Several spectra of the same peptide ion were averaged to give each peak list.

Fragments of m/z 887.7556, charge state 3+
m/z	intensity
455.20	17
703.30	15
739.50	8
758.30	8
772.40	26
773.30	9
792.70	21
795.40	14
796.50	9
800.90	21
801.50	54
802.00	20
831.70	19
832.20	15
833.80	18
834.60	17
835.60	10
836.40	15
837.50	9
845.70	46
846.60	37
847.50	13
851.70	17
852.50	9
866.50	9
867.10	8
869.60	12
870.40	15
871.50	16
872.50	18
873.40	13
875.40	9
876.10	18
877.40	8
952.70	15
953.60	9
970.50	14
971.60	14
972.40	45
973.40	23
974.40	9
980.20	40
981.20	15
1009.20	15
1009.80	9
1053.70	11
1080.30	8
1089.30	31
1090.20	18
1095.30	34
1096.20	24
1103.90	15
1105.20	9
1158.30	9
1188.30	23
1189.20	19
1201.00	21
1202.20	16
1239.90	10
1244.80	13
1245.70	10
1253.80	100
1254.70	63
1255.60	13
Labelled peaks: 1253.80 is b22^2, 801.50 is y21^3, 845.70 is b14^2, 972.40 is y9, 980.20 is b17^2, 1095.30 is b19-H2O^2, 1089.30 is y19^2, 973.40 is y9 13C, 1188.30 is b21^2, 1201.00 is y21^2, 455.20 is y4, 871.50 is b7, 836.40 is b14-H2O^2 or b22^3, 1009.20 is y18^2, 703.30 is y6, 952.70 is y17^2, 970.50 is b8, 1053.70 is b18^2 or b9-H2O, 875.40 is y8, 739.50 is y13^2, 758.30 is b6
Proposed peptides:
* FLSHC[Carbamidomethyl]LLVTLAC[Carbamidomethyl]HHPGDFTPAMH | 99%
Monoisotopic mass: 2660.2450 Da
Share of listed intensity explained: 46%
Backbone bonds with an ion: 13 of 22
Source protein: Hemoglobin subunit alpha-1/2 (Hba1, P01946)
Species: Rattus norvegicus
Residues the ladder does not order: F1-L2, S3-H4, T9-L10, A11-H14, G16-D17, F18-T19, P20-A21

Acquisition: The sample analysed here came from Rattus norvegicus. Fragmentation | CID. Fragment m/z values are accurate only to about 0.5.